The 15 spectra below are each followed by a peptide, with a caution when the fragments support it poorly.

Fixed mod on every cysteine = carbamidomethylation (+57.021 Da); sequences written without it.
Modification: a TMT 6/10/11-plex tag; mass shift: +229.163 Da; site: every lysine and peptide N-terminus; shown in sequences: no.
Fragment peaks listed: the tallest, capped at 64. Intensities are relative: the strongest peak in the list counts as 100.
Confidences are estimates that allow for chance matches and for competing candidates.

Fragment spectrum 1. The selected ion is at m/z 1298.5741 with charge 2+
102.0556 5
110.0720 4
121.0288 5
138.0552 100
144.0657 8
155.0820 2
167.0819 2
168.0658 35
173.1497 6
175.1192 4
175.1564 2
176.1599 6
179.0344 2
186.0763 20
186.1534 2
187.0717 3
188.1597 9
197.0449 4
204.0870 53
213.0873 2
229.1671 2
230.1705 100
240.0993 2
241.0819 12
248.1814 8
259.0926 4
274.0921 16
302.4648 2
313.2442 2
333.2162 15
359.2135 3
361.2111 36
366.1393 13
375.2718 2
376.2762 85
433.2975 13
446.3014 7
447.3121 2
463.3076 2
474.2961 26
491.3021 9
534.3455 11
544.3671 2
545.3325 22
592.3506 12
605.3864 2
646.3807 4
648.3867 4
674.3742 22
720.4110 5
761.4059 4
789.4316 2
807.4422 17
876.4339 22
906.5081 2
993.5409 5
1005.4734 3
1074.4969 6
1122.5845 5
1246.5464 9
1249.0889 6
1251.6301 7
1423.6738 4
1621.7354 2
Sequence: MLAESDES[Phospho]GDEESVSQTDK picked at isotope +1 [very high]
Peak assignments:
| m/z | ion |
|---|---|
| 230.1705 | whole tag |
| 376.2762 | y1 |
| 361.2111 | b1 |
| 474.2961 | b2 |
| 876.4339 | b6 |
| 545.3325 | b3 |
| 674.3742 | b4 |
| 807.4422 | y5 |
| 333.2162 | a1 |
| 592.3506 | y3 |
| 241.0819 | int. EE-H2O |
| 491.3021 | y2 |
| 1246.5464 | b10-H3PO4 |
| 1251.6301 | y9 |
| 446.3014 | a2 |
| 1074.4969 | b8-H3PO4 |
| 1249.0889 | parent-H3PO4++ |
| 102.0556 | imm(E) |
| 993.5409 | y7 |
| 1122.5845 | y8 |
| 720.4110 | y4 |
| 761.4059 | b5 |
| 259.0926 | int. EE |
| 646.3807 | a4 |
| 1423.6738 | y11 |
| 1005.4734 | b7 |
| 447.3121 | a2 M+1 |
| 789.4316 | y5-H2O |
| 906.5081 | y6 |
| 1621.7354 | y13-H3PO4 |

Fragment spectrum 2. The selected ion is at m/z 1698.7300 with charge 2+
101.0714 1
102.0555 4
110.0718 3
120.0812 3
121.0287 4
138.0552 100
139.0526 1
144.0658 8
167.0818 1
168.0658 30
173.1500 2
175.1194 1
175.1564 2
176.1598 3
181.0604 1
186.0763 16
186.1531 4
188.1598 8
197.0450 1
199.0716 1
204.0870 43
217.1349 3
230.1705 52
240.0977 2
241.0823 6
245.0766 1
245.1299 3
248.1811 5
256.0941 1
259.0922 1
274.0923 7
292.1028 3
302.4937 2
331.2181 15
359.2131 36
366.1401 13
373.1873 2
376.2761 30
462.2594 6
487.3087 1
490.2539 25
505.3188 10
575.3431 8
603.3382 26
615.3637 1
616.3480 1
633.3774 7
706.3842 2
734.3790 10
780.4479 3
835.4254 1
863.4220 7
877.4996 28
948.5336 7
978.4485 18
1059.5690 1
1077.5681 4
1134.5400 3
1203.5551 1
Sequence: EMLMEDVGS[Phospho]EEEQEEEDEAPFQEK picked at isotope +1 [very high]
Peak assignments:
| m/z | ion |
|---|---|
| 230.1705 | whole tag |
| 359.2131 | b1 |
| 376.2761 | y1 |
| 877.4996 | y5 |
| 603.3382 | b3 |
| 490.2539 | b2 |
| 978.4485 | b6 |
| 331.2181 | a1 |
| 505.3188 | y2 |
| 734.3790 | b4 |
| 575.3431 | a3 |
| 863.4220 | b5 |
| 633.3774 | y3 |
| 948.5336 | y6 |
| 241.0823 | int. EE-H2O |
| 462.2594 | a2 |
| 102.0555 | imm(E) |
| 1134.5400 | b8 |
| 120.0812 | imm(F) |
| 217.1349 | int. ML-CO |
| 245.1299 | int. ML |
| 780.4479 | y4 |
| 373.1873 | int. PFQ |
| 706.3842 | a4 |
| 615.3637 | y3-H2O |
| 245.0766 | int. ED |
| 835.4254 | a5 |
| 1203.5551 | b9-H3PO4 |
| 616.3480 | y3-NH3 |
| 259.0922 | int. EE |
| 101.0714 | imm(Q) |
| 487.3087 | y2-H2O |
| 1059.5690 | y7-H2O |

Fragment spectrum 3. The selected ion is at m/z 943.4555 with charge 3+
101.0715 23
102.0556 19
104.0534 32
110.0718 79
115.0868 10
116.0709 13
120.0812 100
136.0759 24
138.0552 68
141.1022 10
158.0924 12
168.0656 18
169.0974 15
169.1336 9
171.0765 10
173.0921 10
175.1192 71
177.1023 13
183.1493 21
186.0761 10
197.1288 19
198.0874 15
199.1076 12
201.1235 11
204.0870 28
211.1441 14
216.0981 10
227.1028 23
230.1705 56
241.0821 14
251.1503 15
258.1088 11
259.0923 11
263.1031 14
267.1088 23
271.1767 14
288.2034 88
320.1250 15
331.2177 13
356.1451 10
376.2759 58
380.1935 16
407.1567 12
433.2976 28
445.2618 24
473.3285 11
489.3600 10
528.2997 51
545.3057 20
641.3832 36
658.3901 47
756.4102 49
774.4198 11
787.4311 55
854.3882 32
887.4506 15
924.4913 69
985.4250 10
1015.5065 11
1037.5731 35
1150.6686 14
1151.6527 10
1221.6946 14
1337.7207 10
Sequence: no peptide assigned

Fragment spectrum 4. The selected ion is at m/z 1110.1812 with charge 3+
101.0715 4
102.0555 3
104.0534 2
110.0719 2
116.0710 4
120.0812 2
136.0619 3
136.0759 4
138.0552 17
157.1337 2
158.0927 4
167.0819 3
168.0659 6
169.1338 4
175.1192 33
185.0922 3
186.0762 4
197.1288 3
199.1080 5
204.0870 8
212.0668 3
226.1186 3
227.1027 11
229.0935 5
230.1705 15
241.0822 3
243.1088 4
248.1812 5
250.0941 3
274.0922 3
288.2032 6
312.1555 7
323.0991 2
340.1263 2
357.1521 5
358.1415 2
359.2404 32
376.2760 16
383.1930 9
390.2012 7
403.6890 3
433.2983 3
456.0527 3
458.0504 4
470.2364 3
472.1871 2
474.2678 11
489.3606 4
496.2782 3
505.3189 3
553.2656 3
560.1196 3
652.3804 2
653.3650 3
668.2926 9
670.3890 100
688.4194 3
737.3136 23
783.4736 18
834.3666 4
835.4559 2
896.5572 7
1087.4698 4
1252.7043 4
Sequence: unidentified

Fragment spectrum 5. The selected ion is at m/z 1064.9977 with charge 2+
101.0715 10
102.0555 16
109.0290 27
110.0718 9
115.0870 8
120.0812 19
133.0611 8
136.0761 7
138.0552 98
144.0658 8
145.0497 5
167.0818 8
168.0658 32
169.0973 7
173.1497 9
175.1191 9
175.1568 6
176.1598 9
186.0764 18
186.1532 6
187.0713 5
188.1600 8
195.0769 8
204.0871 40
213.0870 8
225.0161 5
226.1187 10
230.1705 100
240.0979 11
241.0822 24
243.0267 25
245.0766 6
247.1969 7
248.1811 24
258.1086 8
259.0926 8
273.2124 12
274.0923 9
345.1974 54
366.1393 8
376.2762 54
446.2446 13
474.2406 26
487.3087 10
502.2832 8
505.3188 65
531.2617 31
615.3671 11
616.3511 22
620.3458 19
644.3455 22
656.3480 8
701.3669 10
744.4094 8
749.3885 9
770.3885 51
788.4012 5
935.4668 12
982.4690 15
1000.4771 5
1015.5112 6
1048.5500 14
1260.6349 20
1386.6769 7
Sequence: DEGIGS[Phospho]PDIWEDEK picked at isotope +1 [very high]
Peak assignments:
| m/z | ion |
|---|---|
| 230.1705 | whole tag |
| 505.3188 | y2 |
| 345.1974 | b1 |
| 376.2762 | y1 |
| 770.3885 | b6-H3PO4 |
| 531.2617 | b3 |
| 474.2406 | b2 |
| 644.3455 | b4 |
| 616.3511 | a4 |
| 1260.6349 | y8 |
| 620.3458 | y3 |
| 102.0555 | imm(E) |
| 982.4690 | b8-H3PO4 |
| 1048.5500 | y6 |
| 446.2446 | a2 |
| 935.4668 | y5 |
| 701.3669 | b5 |
| 487.3087 | y2-H2O |
| 749.3885 | y4 |
| 1386.6769 | y10-H3PO4 |
| 1015.5112 | parent-H3PO4++ |

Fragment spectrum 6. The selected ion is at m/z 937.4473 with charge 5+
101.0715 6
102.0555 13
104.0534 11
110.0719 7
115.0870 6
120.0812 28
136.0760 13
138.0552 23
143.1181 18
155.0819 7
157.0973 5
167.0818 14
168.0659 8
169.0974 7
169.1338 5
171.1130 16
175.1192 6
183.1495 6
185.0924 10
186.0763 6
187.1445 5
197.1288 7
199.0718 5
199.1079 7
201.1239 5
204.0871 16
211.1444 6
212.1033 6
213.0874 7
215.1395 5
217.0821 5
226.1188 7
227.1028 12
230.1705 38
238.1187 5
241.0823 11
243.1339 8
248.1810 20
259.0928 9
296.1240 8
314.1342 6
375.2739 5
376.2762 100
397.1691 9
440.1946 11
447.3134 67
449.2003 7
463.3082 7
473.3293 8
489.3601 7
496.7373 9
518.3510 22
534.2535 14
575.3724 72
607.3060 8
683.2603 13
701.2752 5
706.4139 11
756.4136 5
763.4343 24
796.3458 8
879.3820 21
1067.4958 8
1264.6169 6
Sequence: none found

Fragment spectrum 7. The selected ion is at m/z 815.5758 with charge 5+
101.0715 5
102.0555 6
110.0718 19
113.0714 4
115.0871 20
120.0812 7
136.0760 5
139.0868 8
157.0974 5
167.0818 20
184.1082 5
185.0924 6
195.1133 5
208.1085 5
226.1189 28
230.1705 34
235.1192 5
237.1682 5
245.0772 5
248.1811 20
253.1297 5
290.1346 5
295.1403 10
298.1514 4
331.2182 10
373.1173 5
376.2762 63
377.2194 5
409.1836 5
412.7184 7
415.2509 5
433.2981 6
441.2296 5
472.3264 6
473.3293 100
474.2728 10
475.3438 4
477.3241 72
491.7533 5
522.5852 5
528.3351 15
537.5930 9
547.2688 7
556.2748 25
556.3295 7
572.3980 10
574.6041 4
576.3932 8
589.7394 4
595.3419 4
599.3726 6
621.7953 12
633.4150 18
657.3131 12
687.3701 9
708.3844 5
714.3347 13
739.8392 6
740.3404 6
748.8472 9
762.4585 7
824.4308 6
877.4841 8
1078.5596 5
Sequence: no confident match

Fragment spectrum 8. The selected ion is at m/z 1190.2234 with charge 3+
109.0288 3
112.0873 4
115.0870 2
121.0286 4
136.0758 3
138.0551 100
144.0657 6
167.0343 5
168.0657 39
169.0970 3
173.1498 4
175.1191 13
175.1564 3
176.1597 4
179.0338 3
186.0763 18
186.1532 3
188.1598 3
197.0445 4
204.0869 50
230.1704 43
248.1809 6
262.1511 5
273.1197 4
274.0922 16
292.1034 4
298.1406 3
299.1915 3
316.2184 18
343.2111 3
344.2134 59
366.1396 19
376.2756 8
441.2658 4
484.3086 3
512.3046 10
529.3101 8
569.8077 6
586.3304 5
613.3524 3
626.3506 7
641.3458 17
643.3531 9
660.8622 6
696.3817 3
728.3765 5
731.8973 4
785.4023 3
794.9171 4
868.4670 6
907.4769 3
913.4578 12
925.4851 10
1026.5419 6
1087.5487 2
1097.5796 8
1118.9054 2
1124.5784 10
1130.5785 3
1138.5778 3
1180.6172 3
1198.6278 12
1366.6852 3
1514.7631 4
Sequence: unassigned

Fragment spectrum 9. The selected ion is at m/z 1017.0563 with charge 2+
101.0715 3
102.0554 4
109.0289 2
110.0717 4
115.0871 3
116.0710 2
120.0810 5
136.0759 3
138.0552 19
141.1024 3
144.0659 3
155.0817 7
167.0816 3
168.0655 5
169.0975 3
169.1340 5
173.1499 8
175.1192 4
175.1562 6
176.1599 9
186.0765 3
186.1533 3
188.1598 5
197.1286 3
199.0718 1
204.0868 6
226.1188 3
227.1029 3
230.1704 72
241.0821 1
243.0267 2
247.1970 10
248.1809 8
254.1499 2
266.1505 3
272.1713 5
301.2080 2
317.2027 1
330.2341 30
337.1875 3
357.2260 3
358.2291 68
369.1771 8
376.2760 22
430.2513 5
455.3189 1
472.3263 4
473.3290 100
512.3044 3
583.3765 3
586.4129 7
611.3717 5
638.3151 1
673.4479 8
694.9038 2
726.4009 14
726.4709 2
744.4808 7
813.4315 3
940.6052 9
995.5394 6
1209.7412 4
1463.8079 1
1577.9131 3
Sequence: QPGVDSLS[Phospho]PVASLPK [very high]
Peak assignments:
| m/z | ion |
|---|---|
| 473.3290 | y2 |
| 230.1704 | whole tag |
| 358.2291 | b1 |
| 330.2341 | a1 |
| 376.2760 | y1 |
| 726.4009 | b5 |
| 940.6052 | y7 |
| 369.1771 | int. PGVD |
| 673.4479 | y4 |
| 586.4129 | y3 |
| 744.4808 | y5 |
| 155.0817 | int. PG |
| 995.5394 | b8-H3PO4 |
| 611.3717 | b4 |
| 169.1340 | int. PV-CO |
| 1209.7412 | y10-H3PO4 |
| 813.4315 | b6 |
| 1577.9131 | y14-H3PO4 |
| 583.3765 | a4 |
| 512.3044 | b3 |
| 197.1286 | int. PV |
| 101.0715 | imm(Q) |
| 726.4709 | y5-H2O |
| 254.1499 | int. PGV |
| 455.3189 | y2-H2O |

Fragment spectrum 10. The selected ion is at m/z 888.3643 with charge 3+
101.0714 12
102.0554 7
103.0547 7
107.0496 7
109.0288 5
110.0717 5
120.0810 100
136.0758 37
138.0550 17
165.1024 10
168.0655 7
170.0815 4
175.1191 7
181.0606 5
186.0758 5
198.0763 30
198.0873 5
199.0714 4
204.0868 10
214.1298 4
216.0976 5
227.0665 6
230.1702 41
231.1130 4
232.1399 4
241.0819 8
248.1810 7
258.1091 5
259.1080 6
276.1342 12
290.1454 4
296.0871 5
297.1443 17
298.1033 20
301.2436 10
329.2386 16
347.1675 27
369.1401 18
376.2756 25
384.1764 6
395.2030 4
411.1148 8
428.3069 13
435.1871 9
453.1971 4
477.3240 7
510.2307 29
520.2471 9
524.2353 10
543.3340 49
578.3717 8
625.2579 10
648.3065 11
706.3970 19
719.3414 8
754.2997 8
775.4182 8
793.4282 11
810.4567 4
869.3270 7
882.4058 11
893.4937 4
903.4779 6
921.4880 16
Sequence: not identified

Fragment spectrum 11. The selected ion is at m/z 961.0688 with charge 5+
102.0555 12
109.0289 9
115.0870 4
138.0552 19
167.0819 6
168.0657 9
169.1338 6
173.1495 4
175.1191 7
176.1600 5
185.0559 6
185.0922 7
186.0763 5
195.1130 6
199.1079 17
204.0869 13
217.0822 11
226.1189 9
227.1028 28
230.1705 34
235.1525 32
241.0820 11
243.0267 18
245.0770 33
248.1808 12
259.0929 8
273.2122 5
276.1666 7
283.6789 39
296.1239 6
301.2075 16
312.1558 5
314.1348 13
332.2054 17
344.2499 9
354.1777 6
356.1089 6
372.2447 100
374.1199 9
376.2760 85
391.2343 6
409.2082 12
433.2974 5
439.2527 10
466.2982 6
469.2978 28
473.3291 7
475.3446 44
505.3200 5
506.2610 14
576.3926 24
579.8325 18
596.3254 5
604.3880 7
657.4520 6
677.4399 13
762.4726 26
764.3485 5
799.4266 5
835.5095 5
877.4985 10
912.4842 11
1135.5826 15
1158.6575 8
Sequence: no reliable match

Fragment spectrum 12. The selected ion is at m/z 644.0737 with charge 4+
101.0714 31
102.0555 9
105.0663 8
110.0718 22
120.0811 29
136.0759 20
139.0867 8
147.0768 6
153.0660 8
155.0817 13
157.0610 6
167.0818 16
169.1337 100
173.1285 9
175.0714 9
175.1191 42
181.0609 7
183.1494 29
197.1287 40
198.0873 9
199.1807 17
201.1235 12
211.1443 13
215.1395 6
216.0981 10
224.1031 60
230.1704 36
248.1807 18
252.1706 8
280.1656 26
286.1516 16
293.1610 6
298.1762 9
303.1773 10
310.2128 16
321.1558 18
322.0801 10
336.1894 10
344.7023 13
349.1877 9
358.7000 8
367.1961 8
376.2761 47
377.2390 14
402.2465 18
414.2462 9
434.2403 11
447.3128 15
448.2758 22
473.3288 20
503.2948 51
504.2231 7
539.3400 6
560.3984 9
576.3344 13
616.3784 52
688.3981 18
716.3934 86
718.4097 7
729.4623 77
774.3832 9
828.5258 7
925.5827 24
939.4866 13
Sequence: unknown

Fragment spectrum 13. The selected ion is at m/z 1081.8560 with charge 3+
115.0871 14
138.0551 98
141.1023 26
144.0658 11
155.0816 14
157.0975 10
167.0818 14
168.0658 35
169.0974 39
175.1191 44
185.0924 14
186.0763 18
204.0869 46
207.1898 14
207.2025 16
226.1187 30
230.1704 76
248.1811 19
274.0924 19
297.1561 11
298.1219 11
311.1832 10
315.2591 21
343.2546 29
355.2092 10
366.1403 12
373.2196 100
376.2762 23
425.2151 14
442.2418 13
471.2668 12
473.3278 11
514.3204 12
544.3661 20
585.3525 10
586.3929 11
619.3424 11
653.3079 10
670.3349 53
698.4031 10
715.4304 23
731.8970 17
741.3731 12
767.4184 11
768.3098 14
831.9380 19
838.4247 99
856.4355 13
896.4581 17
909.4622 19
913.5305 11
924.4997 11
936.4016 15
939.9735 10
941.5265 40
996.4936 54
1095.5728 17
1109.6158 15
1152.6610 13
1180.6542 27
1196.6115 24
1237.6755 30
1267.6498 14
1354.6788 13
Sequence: ISREPEPAAGPQAEESATVSAPAPMS[Phospho]PTR [very high]
Peak assignments:
| m/z | ion |
|---|---|
| 373.2196 | y3 |
| 838.4247 | y8-H3PO4 |
| 230.1704 | whole tag |
| 996.4936 | y10-H3PO4 |
| 670.3349 | y6-H3PO4 |
| 175.1191 | y1 |
| 941.5265 | b6 |
| 169.0974 | int. PA |
| 1237.6755 | b10 |
| 226.1187 | int. PQ |
| 343.2546 | b1 |
| 1180.6542 | b9 |
| 141.1023 | int. PA-CO |
| 1196.6115 | y12-H3PO4 |
| 715.4304 | b4 |
| 315.2591 | a1 |
| 831.9380 | b14++ |
| 909.4622 | y9-H3PO4 |
| 731.8970 | b12++ |
| 896.4581 | b15++ |
| 1095.5728 | y11-H3PO4 |
| 1109.6158 | b8 |
| 936.4016 | y8 |
| 768.3098 | y6 |
| 1267.6498 | y13-H3PO4 |
| 155.0816 | int. GP |
| 442.2418 | y4-H3PO4 |
| 1354.6788 | y14-H3PO4 |
| 1152.6610 | a9 |
| 471.2668 | b6++ |
| 741.3731 | y7-H3PO4 |
| 619.3424 | b10++ |
| 767.4184 | b13++ |
| 924.4997 | b6-NH3 |
| 586.3929 | b3 |
| 297.1561 | int. PQA |
| 913.5305 | a6 |
| 698.4031 | b4-NH3 |
| 355.2092 | y3-H2O |
| 939.9735 | b16++ |

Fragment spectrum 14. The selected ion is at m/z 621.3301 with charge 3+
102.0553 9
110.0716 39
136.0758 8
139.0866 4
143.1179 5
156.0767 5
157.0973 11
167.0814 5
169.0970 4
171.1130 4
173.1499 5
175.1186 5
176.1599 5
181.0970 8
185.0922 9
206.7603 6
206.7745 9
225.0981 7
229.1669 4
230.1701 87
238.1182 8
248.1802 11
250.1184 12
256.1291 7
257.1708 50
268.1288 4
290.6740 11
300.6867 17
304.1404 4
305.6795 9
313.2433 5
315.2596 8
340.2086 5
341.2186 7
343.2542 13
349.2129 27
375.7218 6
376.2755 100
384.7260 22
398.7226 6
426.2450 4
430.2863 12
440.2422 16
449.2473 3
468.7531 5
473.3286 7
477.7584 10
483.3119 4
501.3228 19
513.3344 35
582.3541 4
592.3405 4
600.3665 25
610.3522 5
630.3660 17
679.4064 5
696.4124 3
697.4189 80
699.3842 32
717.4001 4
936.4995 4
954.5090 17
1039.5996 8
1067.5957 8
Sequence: ISAES[Phospho]PTGLPSHK [low]; alternatively ISAESPT[Phospho]GLPSHK [low]
Positional isomers that this scan does not fully resolve.
Peak assignments, taking the likeliest candidate:
| m/z | ion |
|---|---|
| 376.2755 | y1 |
| 230.1701 | whole tag |
| 697.4189 | y4 |
| 257.1708 | y2++ |
| 110.0716 | imm(H) |
| 513.3344 | y2 |
| 699.3842 | b5-H3PO4 |
| 349.2129 | y4++ |
| 600.3665 | y3 |
| 501.3228 | b3 |
| 630.3660 | b4 |
| 300.6867 | y3++ |
| 954.5090 | b8-H3PO4 |
| 343.2542 | b1 |
| 430.2863 | b2 |
| 157.0973 | int. PS-CO |
| 185.0922 | int. PS |
| 102.0553 | imm(E) |
| 1067.5957 | b9-H3PO4 |
| 315.2596 | a1 |
| 238.1182 | int. PTG-H2O |
| 225.0981 | int. SH |
| 473.3286 | a3 |
| 256.1291 | int. PTG |
| 679.4064 | y4-H2O |
| 167.0814 | int. PS-H2O |
| 143.1179 | int. GL-CO |
| 340.2086 | y4-H2O++ |
| 483.3119 | b3-H2O |
| 582.3541 | y3-H2O |
| 171.1130 | int. GL |

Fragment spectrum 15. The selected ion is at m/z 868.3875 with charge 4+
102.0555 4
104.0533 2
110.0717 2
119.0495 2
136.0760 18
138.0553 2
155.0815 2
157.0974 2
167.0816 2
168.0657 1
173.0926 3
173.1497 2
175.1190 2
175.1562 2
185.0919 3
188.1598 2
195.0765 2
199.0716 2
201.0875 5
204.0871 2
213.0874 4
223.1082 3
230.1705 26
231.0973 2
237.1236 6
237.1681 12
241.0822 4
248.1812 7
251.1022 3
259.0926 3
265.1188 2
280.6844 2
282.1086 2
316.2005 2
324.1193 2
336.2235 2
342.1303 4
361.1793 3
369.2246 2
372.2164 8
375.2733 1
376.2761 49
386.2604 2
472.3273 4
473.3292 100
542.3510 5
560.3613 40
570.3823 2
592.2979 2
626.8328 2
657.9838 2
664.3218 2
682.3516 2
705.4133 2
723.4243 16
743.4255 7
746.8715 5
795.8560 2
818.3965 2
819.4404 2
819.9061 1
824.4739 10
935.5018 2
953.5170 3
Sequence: unidentified

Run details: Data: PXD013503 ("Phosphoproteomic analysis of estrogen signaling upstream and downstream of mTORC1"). The sample was prepared from Homo sapiens. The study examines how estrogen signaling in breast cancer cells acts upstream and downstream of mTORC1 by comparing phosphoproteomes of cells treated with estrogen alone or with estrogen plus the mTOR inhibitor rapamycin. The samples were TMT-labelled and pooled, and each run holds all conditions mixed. Recorded on Q Exactive.